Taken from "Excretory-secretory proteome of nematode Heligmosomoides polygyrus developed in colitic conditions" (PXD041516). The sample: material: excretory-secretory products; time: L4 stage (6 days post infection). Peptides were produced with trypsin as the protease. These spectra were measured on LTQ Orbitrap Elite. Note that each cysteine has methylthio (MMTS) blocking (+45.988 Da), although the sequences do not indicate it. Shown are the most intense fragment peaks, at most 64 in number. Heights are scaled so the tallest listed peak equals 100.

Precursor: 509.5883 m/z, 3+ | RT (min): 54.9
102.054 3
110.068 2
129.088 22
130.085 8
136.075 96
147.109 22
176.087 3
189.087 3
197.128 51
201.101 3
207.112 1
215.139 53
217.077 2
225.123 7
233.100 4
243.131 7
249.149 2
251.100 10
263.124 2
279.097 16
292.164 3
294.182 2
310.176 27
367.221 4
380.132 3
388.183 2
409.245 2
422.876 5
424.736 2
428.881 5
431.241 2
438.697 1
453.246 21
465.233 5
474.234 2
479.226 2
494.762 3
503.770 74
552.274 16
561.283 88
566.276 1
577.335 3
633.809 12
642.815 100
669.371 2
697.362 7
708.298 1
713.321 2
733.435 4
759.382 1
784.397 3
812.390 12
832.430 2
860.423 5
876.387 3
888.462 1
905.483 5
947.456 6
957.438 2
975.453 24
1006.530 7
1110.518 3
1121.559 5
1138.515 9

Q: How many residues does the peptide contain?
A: Number of residues: 13.

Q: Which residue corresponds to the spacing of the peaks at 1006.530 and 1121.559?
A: A residue mass of 115.027, that of aspartate (D), matches the observed gap of 115.029.

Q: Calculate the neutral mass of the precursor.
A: 1525.743 Da; that is (m/z − 1.00728) times 3.

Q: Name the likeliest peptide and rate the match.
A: EIYDTGDRPAVYK
Match probability: 99%

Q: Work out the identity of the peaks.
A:
mz,ion
102.054,a1
130.085,y1-NH3
136.075,Imm-Y
215.139,a2
225.123,b2-H2O
243.131,b2
279.097,internal YD
292.164,y2-H2O
310.176,y2
367.221,y6++
388.183,b3-H2O
409.245,y3
424.736,y7++
428.881,y11+++
453.246,y8++
494.762,y9-H2O++
503.770,y9++
552.274,y10-H2O++
561.283,y10++
577.335,y5
633.809,y11-H2O++
642.815,y11++
733.435,y6
888.462,y8-NH3
905.483,y8
1006.530,y9
1121.559,y10